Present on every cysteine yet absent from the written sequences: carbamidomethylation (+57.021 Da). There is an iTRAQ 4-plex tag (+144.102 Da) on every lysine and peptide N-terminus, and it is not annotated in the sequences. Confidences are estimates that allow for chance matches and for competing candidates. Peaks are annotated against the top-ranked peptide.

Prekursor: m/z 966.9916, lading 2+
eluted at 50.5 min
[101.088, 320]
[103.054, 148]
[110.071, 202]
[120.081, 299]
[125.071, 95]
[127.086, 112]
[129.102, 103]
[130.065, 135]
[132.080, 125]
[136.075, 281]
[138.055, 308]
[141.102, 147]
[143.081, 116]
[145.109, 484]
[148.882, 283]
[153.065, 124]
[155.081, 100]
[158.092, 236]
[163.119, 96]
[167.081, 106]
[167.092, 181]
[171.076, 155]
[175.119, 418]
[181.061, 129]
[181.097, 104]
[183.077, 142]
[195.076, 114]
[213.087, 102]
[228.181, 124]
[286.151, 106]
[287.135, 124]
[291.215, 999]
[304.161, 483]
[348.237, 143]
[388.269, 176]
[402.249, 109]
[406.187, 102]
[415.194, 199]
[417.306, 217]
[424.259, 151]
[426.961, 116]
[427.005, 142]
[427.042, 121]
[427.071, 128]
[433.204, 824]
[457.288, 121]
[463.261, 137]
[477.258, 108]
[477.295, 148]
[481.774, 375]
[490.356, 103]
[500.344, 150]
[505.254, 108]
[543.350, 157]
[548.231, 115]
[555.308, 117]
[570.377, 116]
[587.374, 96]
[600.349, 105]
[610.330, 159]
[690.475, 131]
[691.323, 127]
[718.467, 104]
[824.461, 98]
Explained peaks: 175.119 -> y1+ | 304.161 -> y2+ | 433.204 -> y3+ | 548.231 -> y4+ | 417.306 -> b1+ | 718.467 -> b4+ | 481.774 -> b6++ | 555.308 -> b7++ | 158.092 -> y1-NH3+ | 286.151 -> y2-H2O+ | 287.135 -> y2-NH3+ | 415.194 -> y3-H2O+ | 500.344 -> b2-H2O+ | 587.374 -> b3-H2O+ | 490.356 -> a2+ | 690.475 -> a4+ | 120.081 -> Imm-F | 136.075 -> Imm-Y | 145.109 -> tag ion
Suggested sequence: KTSLEDFYLDEER (confidence 0.99)
Chemical formula: C80[13C]6H133N19[15N]2O29
Calculated mass: 1931.9720 Da
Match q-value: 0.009

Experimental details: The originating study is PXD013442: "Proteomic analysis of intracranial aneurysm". Species: Homo sapiens. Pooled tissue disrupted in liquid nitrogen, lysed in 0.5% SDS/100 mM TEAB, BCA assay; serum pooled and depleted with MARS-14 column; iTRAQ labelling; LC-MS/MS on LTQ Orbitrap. Experimental condition: material: brain vessel tissue; groups in itraq mix: control and three intracranial aneurysm subgroups (pooled). The digest was prepared with trypsin. The peptide ions were fragmented by HCD; the mass spectrometer was LTQ Orbitrap.